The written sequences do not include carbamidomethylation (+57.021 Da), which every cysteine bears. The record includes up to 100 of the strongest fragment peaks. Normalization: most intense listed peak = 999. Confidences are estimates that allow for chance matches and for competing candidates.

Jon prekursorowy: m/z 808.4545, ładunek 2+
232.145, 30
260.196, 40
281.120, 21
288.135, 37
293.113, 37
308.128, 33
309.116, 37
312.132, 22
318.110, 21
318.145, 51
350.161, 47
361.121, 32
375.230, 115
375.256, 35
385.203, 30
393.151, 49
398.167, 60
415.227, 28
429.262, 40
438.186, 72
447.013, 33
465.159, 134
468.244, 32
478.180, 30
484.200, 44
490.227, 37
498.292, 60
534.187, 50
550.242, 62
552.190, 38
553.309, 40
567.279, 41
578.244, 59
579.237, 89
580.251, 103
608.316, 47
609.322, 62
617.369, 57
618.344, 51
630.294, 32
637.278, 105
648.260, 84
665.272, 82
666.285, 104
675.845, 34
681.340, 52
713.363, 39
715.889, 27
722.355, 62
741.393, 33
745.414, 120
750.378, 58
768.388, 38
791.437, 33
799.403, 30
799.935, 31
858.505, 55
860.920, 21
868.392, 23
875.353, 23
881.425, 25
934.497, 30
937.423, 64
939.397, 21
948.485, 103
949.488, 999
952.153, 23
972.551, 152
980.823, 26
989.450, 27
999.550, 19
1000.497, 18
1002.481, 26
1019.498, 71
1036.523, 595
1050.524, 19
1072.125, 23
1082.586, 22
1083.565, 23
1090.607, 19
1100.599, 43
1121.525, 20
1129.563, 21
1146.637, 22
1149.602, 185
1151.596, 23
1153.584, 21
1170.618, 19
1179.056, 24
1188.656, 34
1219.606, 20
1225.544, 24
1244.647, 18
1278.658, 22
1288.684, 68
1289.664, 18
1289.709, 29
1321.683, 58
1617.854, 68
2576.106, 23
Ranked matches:
  LTITSQNLQLESLR: 0.90
Mods: none | Chemical formula: C69H122N20O24 | Calculated monoisotopic mass: 1614.8941 Da | Mass error: +0.2 ppm | Explained intensity: 13% | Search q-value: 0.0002 | Protein: H-2 class II histocompatibility antigen gamma chain (Cd74, P04441) | Location: 64-77 | Order not fixed by the main ion series: L1-I3, T4-S5, L10-E11, S12-R14
Assignments:
375.230 → y3
498.292 → b5-18
617.369 → y5
745.414 → y6
799.935 → p-17^2+
858.505 → y7
972.551 → y8
999.550 → b9
1082.586 → y9-18
1083.565 → y9-17
1100.599 → y9
1170.618 → y10-17
1288.684 → y11

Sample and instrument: Sample source (organism): Mus musculus. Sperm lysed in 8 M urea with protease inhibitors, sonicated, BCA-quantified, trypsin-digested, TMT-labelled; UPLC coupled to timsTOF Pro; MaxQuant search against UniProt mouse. Proteins were cut into peptides with trypsin. Mass spectrometer used: timsTOF Pro. Fragments with a clear isotope pattern were recalculated as singly charged ions.